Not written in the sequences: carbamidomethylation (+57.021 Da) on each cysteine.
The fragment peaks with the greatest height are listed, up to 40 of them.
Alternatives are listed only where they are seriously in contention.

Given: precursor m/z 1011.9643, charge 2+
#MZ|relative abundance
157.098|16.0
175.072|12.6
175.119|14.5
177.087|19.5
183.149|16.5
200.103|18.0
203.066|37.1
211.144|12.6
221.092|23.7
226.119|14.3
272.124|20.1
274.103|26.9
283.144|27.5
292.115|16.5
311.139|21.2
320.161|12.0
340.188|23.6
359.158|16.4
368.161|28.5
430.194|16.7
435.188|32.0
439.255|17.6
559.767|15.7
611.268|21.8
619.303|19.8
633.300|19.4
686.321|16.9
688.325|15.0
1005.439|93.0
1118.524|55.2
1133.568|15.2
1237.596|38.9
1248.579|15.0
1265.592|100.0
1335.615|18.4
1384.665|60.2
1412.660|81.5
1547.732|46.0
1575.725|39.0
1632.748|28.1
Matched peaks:
177.087 → y2 +SA
292.115 → y3 +D
611.268 → y6 +YGV
200.103 → b2 +AQ
686.321 → b6
1005.439 → b9 +FGD
1118.524 → b10 +L
559.767 → b10^2+
1265.592 → b11 +F
633.300 → b11^2+
1412.660 → b12 +F
1575.725 → b13 +Y
1632.748 → b14 +G
274.103 → y3-H2O
430.194 → y5-H2O
283.144 → b3-H2O
1237.596 → a11
1384.665 → a12
1547.732 → a13
157.098 → internal GV
175.072 → internal DS-CO
203.066 → internal DS
221.092 → internal YG
272.124 → internal GVD
311.139 → internal FY
320.161 → internal YGV
359.158 → internal GVDS
368.161 → internal FYG
435.188 → internal YGVD
Potential peptides:
  AQTNDRFGDLFFYGVDSA	0.99
Chemical formula: C91H127N23O30; Calculated mass: 2021.9119 Da; Mass error: +1.1 ppm; Explained intensity: 84%; Precursor neutral mass: 2021.914 Da

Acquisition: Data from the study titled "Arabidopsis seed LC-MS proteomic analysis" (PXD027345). Sample origin: Arabidopsis thaliana. Enzyme: trypsin. Tandem mass spectra were obtained on Q Exactive HF by means of HCD fragmentation.